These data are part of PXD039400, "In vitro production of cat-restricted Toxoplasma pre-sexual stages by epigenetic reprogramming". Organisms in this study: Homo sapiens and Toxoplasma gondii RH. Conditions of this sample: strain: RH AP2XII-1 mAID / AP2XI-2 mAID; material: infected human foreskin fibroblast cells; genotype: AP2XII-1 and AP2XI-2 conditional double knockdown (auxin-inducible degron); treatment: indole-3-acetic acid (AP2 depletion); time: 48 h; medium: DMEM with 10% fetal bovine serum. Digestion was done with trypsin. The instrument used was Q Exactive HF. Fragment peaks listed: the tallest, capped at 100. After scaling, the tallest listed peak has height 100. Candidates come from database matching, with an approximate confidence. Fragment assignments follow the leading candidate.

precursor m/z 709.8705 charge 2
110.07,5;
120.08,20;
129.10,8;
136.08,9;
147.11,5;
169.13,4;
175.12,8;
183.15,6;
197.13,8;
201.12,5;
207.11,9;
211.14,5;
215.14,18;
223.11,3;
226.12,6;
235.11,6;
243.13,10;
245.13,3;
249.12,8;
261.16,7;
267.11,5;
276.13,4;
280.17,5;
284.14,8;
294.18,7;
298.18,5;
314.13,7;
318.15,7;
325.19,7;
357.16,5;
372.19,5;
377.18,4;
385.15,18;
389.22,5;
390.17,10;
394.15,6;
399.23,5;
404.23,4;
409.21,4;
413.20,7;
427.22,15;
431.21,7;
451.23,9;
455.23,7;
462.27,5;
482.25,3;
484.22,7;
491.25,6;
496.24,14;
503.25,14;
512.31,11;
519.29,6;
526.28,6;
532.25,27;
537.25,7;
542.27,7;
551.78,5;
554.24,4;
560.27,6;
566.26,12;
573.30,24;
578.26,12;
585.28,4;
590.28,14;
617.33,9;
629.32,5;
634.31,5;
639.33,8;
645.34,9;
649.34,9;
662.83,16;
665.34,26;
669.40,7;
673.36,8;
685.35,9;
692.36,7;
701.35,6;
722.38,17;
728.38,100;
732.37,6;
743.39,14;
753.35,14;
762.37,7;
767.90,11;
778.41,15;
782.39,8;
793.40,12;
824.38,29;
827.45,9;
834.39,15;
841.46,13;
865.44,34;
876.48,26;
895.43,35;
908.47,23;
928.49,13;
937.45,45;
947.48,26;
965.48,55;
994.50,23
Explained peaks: 284.14 [y2+], 431.21 [y3+], 532.25 [y4+], 728.38 [y6+], 841.46 [y7+], 928.49 [y8+], 645.34 [y11++], 243.13 [b2+], 491.25 [b4+], 267.11 [y2-NH3+], 372.19 [b3-H2O+], 560.27 [b5-H2O+], 673.36 [b6-H2O+], 215.14 [a2+], 280.17 [int SLP-H2O], 298.18 [int SLP], 377.18 [int TFQ], 573.30 [int PVTFQ], 110.07 [Imm-H], 120.08 [Imm-F]
Matches:
* ELFTSLPVTFQH - 99%
PTMs: none; Formula: C67H99N15O19; Error: +1.6 ppm; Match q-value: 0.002; Protein match: Pyrophosphate--fructose 6-phosphate 1-phosphotransferase (BN1205_067980, B9Q857); Residues: 997-1008; Taxon: Toxoplasma gondii; Observed mass: 1417.726 Da; Specificity: one end was not made by the enzyme; Order not shown by the fragments: F3-T4, P7-V8, Q11-H12